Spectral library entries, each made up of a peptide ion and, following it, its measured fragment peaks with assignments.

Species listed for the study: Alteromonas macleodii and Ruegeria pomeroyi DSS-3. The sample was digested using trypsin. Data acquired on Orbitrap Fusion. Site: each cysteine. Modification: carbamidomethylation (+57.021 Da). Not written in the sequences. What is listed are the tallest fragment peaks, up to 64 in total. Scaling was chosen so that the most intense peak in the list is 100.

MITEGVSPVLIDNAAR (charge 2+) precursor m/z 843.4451
171.11 30
175.12 18 y1
183.11 4
185.16 8 int. VL-CO
187.11 12 int. VS
197.13 10 int. PV
201.09 8
213.16 7 int. VL
215.14 11 int. IT
217.14 57 a2
231.10 22 int. TE
242.15 13
244.09 22
245.13 26 b2
246.09 8
263.14 4
286.14 9 int. EGV
288.12 29 int. TEG
306.14 17
315.17 15
328.17 9 b3-H2O
343.16 16 int. IDN
346.18 11 b3
347.23 4
357.18 37
359.19 11
387.19 7 int. TEGV
405.21 4
410.24 4
411.22 8
428.25 18
431.24 34 y4
434.26 14
456.24 10
474.21 7
500.21 4
505.30 15
532.24 8 b5
546.26 11 y5
598.30 4
633.36 7
659.35 15 y6
764.39 8
772.43 16 y7
815.39 9 b8
851.43 25
871.49 7 y8
957.46 4
968.55 89 y9
982.47 10
983.47 17
1055.58 100 y10
1096.51 21
1097.51 26
1154.65 14 y11
1164.62 4
1165.64 9
1211.68 43 y12
1227.55 19
1228.55 30
1278.73 4
1340.72 14 y13
1395.67 4
1441.76 27 y14
Certainty: firm, 99%

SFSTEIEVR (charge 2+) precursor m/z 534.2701
157.10 6
158.09 3 y1-NH3
159.08 3
161.09 2
162.09 5
169.06 4
171.08 3
171.11 6
173.13 3
175.12 15 y1
183.11 6
185.16 2
186.09 5
187.11 2
197.13 2
199.11 2
201.12 6
207.11 54 a2
215.14 3
235.11 8 b2
240.13 10
242.19 2
252.13 2
254.15 3
257.16 2 y2-NH3
258.14 8
260.20 3
270.18 4
274.19 11 y2
283.18 2
288.20 2
297.16 11
300.12 2
311.17 8
315.17 8
321.67 19
329.18 3
339.20 4
355.14 2
357.21 2
383.23 2
400.26 3
403.23 4 y3
410.24 2
468.23 2
485.25 3
486.24 2
516.31 8 y4
528.26 2
545.29 15
582.31 7
625.31 15
642.34 100
645.35 8 y5
713.37 23
746.40 10 y6
782.39 2
797.42 4
800.41 72
833.43 32 y7
881.42 2
882.41 2
913.49 4
970.51 15
Certainty: firm, 99%

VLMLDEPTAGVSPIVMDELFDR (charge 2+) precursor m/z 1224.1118
169.10 3
173.09 3 int. TA
175.12 30 y1
183.15 3
183.78 3
185.16 17 a2
201.09 4
213.16 51 b2
217.14 13 int. LM-CO
229.12 7 int. LD
245.08 7 int. DE
245.13 19 int. LM
297.18 4
299.18 8
316.11 14
344.14 9
344.20 31 b3
358.16 14 int. LDE
360.16 25 int. MLD
381.18 5
398.24 4
426.24 14 int. PTAGV
457.23 23
473.24 5 int. LMLD
474.26 4
489.20 13 int. MLDE
513.27 5
550.30 8 y4
572.31 5 b5
588.27 8
600.31 5
602.28 5
679.34 32 y5
701.35 5 b6
874.44 7
925.41 16 y7
966.29 5
1024.47 6 y8
1191.60 7
1234.62 44 y10
1321.64 68 y11
1420.70 13 y12
1421.73 9
1477.73 52 y13
1478.73 57 y13 13C
1548.77 17 y14
1746.87 100 y16
1876.90 14
1990.94 6 y18
Certainty: firm, 99%

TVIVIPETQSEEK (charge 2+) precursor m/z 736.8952
173.13 33 a2
185.16 12 int. VI-CO
199.11 2 int. PE-CO
201.12 57 b2
213.16 22 int. VI
215.14 2
217.13 2
227.10 4 int. PE
230.11 3 int. TQ
240.13 2
245.13 2
258.14 5 y2-H2O
269.19 6
276.16 4 y2
296.20 8 b3-H2O
310.14 2 int. PET-H2O
314.21 63 b3
326.24 2 int. IVI
328.15 3 int. PET
377.20 7
385.28 7 a4
387.19 2 y3-H2O
388.20 2
395.26 7 b4-H2O
409.28 2
413.28 29 b4
427.23 2
427.29 3
438.20 2
456.21 5 int. PETQ
457.21 2
474.22 8 y8 2+
475.76 2
492.23 7 y4
508.35 2 b5-H2O
543.24 2 int. PETQS
589.29 2
603.31 2
620.29 5 y5
621.32 18
654.28 3
660.32 3
672.28 4 int. PETQSE
721.33 11 y6
728.38 3 p-NH3 2+
781.47 2
783.32 2
797.39 2
801.32 4
819.35 2
836.43 4
850.37 4 y7
853.45 38
929.42 6 y8-H2O
947.43 100 y8
990.50 3
1028.45 3
1060.51 22 y9
1069.58 3
1097.57 3
1159.58 14 y10
1232.62 3
1272.66 6 y11
1327.66 2
Certainty: firm, 99%

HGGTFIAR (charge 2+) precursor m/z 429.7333
150.06 2
157.13 5
158.09 5 y1-NH3
167.09 10 a2
169.09 2
173.09 4
175.12 25 y1
178.06 2
185.13 2
187.14 2
195.09 29 b2
198.09 2 int. GGT-H2O
201.09 3
216.10 3 int. GGT
228.17 3
229.13 5 y2-NH3
234.10 6 b3-H2O
246.16 3 y2
246.18 22
252.11 2 b3
253.17 4
270.19 2
288.13 3 int. GTF-H2O
306.14 2 int. GTF
317.16 3
321.66 6
333.19 2
335.14 2
336.67 6
342.21 4 y3-NH3
345.16 5
353.16 2 b4
359.24 2 y3
363.17 5 int. GGTF
375.20 2
413.10 2
420.73 10 p-H2O 2+
433.21 2
448.26 2
458.24 2
472.25 5
476.25 2
482.22 3 b5-H2O
497.32 2
500.23 6 b5
504.24 4
506.31 4 y4
540.36 5
544.17 4
545.27 4
575.28 6
585.32 2
595.32 2
607.36 4 y5
612.35 50
642.32 3
657.25 4
664.38 26 y6
672.33 6
677.37 3
703.39 3 y7-H2O
704.38 4 y7-NH3
711.42 3
721.40 100 y7
Certainty: firm, 99%